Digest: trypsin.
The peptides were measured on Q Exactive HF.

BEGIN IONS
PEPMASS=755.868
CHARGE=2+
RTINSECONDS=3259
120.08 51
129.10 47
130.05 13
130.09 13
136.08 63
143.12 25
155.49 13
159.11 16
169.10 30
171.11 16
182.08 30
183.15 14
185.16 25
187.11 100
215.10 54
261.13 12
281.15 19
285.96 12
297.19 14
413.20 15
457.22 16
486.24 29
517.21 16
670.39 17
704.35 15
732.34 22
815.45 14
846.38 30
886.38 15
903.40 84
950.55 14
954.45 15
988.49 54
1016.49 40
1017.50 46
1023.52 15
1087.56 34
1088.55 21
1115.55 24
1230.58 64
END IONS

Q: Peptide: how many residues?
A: A total of 14 residues.

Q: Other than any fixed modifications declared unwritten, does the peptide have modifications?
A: No, none to report.

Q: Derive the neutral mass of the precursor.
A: 1509.721 Da, found by subtracting 1.00728 from the m/z and multiplying the difference by 2.

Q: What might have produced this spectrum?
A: GGGERQFNGLVDVY
How sure: secure

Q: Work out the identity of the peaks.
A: y1 at 182.08, y2 at 281.15, b5 at 457.22, b7 at 732.34, b8 at 846.38, b9 at 903.40, b10 at 1016.49, b11 at 1115.55, b12 at 1230.58, b9-NH3 at 886.38, a10 at 988.49, a11 at 1087.56, immonium F at 120.08, immonium Y at 136.08, b10 iso1 at 1017.50

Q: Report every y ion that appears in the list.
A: y1 and y2.